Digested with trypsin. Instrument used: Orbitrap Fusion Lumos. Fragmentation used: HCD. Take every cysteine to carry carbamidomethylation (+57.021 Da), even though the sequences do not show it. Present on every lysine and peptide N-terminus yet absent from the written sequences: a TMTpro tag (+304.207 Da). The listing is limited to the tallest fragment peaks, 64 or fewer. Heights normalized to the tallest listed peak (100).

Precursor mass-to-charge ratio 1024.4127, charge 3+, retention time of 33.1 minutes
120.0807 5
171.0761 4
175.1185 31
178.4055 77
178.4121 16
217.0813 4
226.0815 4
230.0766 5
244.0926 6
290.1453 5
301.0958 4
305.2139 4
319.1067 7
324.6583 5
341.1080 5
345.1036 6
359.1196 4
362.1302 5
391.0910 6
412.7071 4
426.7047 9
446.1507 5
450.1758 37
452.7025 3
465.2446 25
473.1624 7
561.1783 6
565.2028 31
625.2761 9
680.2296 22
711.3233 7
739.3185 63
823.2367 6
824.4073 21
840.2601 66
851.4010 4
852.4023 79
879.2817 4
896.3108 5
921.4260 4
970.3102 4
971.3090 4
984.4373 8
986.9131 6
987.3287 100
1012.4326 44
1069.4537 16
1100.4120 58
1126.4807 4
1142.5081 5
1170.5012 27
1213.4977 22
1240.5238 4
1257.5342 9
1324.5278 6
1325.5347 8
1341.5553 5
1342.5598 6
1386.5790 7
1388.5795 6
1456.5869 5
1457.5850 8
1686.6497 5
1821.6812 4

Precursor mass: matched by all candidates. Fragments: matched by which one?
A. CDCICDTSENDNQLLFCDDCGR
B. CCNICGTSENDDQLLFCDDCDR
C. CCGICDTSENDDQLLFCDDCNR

It is B, CCNICGTSENDDQLLFCDDCDR.

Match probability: 0.99
What each peak is: 120.08 = immonium F, 175.12 = y_1, 217.08 = y_3-NH3++, 226.08 = int. EN-H2O, 230.08 = int. ND, 244.09 = int. EN, 290.15 = y_2, 301.10 = int. CGT-H2O, 305.21 = cleaved tag, 319.11 = int. CGT, 341.11 = int. END-H2O, 345.10 = int. NDD, 359.12 = int. END, 391.09 = int. CDD, 446.15 = int. SEND, 450.18 = y_3, 465.24 = b_1, 473.16 = int. NDDQ, 565.20 = y_4, 625.28 = b_2, 680.23 = y_5, 711.32 = a_3, 739.32 = b_3, 823.24 = y_6-NH3, 824.41 = a_4, 840.26 = y_6, 852.40 = b_4, 970.31 = y_7-NH3, 971.31 = y_7-NH3 isotope, 984.44 = a_5, 987.33 = y_7, 1012.43 = b_5, 1069.45 = b_6, 1100.41 = y_8, 1142.51 = a_7, 1170.50 = b_7, 1213.50 = y_9, 1257.53 = b_8, 1324.53 = y_10-NH3, 1325.53 = y_10-NH3 isotope, 1341.56 = y_10, 1342.56 = y_10 isotope, 1386.58 = b_9, 1456.59 = y_11, 1457.59 = y_11 isotope